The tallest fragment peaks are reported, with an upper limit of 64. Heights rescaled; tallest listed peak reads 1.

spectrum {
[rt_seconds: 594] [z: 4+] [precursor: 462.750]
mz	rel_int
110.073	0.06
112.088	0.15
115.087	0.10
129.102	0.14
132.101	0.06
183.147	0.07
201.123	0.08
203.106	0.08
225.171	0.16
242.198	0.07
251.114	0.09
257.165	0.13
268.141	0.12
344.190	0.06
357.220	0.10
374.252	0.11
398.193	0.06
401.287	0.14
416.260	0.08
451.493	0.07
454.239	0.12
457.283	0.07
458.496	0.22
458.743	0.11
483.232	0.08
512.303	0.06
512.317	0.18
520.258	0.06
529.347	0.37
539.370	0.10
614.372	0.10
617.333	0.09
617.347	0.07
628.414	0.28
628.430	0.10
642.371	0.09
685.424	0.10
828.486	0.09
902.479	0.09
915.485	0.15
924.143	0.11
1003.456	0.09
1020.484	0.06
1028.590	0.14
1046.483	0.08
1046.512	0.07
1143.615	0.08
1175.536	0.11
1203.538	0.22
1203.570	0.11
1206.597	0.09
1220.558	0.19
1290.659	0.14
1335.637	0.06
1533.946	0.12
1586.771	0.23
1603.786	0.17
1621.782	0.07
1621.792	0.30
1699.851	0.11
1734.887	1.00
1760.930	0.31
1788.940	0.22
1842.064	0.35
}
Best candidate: KQSLTM(ox)DPVVKSKEIE
Confidence: 0.90
Molecular formula: C79H138N20O28S
Monoisotopic mass: 1846.9710 Da
Backbone bonds with an ion: 6 of 15
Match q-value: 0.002
Source protein: Heat shock 70 kDa protein 4 (HSPA4, P34932)
Position in protein: 754-769
Species: Homo sapiens
Order not shown by the fragments: K1-Q2, P8-E16
Peaks accounted for:
257.165 → b2+
344.190 → b3+
457.283 → b4+
458.496 → p-NH3++++
458.743 → p-NH3++++ M+1
1028.590 → y9+
1143.615 → y10+
1290.659 → y11+

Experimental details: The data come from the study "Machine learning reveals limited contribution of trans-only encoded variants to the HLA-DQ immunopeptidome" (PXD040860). Sample: Homo sapiens. Sample details: run type: fraction series; strain: IHW09090; material: HLA-homozygous B lymphoblastoid cells; medium: RPMI with 15% fetal bovine serum and sodium pyruvate; extract: HLA-DQ-bound peptides (SPVL3 antibody affinity eluate); fraction: RP-HPLC fraction 19. Protease digestion: not performed. The data come from TripleTOF 5600.